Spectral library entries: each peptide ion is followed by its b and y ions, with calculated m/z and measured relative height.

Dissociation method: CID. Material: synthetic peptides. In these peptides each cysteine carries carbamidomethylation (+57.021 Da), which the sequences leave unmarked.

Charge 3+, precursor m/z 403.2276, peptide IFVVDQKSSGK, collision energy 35
• 474.261 / 999 [y9++]
• 547.796 / 303 [y10++]
• 261.160 / 185 [b2]
• 317.680 / 138 [y6++]
• 424.727 / 98 [y8++]
• 574.324 / 57 [b5]
• 360.228 / 31 [b3]
• 375.193 / 22 [y7++]
• 749.379 / 11 [y7]
• 378.198 / 9 [y4]
• 634.352 / 6 [y6]
• 459.258 / 4 [b8++]
• 459.297 / 4 [b4]
• 291.166 / 3 [y3]
• 848.447 / 3 [y8]
• 506.293 / 2 [y5]
• 147.113 / 2 [y1]
• 253.650 / 1 [y5++]
• 702.382 / 1 [b6]
• 204.134 / 1 [y2]
• 830.477 / 1 [b7]
• 531.285 / 1 [b10++]

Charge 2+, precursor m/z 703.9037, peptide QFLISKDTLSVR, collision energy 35
• 905.505 / 999 [y8]
• 575.351 / 482 [y5]
• 1018.589 / 458 [y9]
• 690.378 / 410 [y6]
• 389.218 / 389 [b3]
• 566.340 / 365 [y10++]
• 818.473 / 254 [y7]
• 502.302 / 243 [b4]
• 1131.673 / 208 [y10]
• 639.874 / 150 [y11++]
• 832.456 / 123 [b7]
• 361.219 / 122 [y3]
• 276.134 / 118 [b2]
• 474.303 / 81 [y4]
• 509.798 / 66 [y9++]
• 1133.620 / 61 [b10]
• 567.314 / 59 [b10++]
• 453.256 / 56 [y8++]
• 274.187 / 46 [y2]
• 589.334 / 33 [b5]
• 1046.588 / 33 [b9]
• 1232.688 / 24 [b11]
• 717.429 / 19 [b6]
• 1278.742 / 19 [y11]
• 409.740 / 10 [y7++]
• 933.504 / 9 [b8]
• 616.848 / 8 [b11++]
• 467.256 / 7 [b8++]
• 359.218 / 4 [b6++]

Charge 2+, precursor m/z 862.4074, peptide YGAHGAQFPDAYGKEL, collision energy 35
• 796.860 / 999 [b15++]
• 832.374 / 612 [b8]
• 1278.554 / 532 [b12]
• 892.441 / 403 [y8]
• 1044.453 / 394 [b10]
• 716.846 / 310 [y13++]
• 1115.490 / 300 [b11]
• 1295.627 / 287 [y12]
• 680.361 / 242 [y6]
• 685.305 / 240 [b7]
• 1039.510 / 231 [y9]
• 1335.575 / 212 [b13]
• 732.339 / 172 [b14++]
• 446.261 / 116 [y4]
• 429.188 / 113 [b4]
• 609.324 / 105 [y5]
• 752.365 / 89 [y14++]
• 557.247 / 83 [b6]
• 1238.605 / 68 [y11]
• 668.291 / 54 [b13++]
• 1167.568 / 49 [y10]
• 486.210 / 44 [b5]
• 780.876 / 44 [y15++]
• 389.239 / 36 [y3]
• 929.426 / 33 [b9]
• 795.388 / 31 [y7]
• 558.249 / 31 [b11++]
• 1463.670 / 28 [b14]
• 639.781 / 27 [b12++]
• 522.730 / 14 [b10++]
• 1432.686 / 12 [y13]
• 584.288 / 6 [y10++]
• 648.317 / 6 [y12++]
• 465.217 / 6 [b9++]
• 292.129 / 6 [b3]
• 261.145 / 3 [y2]
• 520.258 / 3 [y9++]
• 1592.713 / 1 [b15]
• 1503.723 / 1 [y14]

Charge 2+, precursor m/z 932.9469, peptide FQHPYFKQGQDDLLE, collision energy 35
• 859.413 / 999 [y14++]
• 859.420 / 999 [b14++]
• 795.383 / 505 [y13++]
• 1452.701 / 419 [y12]
• 802.878 / 418 [b13++]
• 413.193 / 247 [b3]
• 820.378 / 172 [b6]
• 746.336 / 151 [b12++]
• 1045.516 / 99 [y9]
• 673.309 / 88 [b5]
• 1192.584 / 81 [y10]
• 688.823 / 76 [b11++]
• 789.362 / 74 [y7]
• 726.854 / 70 [y12++]
• 1355.648 / 53 [y11]
• 948.473 / 50 [b7]
• 917.421 / 46 [y8]
• 1076.531 / 46 [b8]
• 1261.611 / 43 [b10]
• 1376.638 / 39 [b11]
• 1491.665 / 24 [b12]
• 1589.759 / 24 [y13]
• 732.341 / 17 [y6]
• 489.255 / 12 [y4]
• 1133.553 / 12 [b9]
• 276.134 / 10 [b2]
• 631.309 / 10 [b10++]
• 510.246 / 9 [b4]
• 374.229 / 7 [y3]
• 604.282 / 7 [y5]
• 1604.749 / 6 [b13]
• 678.328 / 3 [y11++]
• 567.280 / 3 [b9++]
• 261.145 / 2 [y2]
• 523.262 / 2 [y9++]
• 1717.818 / 1 [y14]
• 1717.833 / 1 [b14]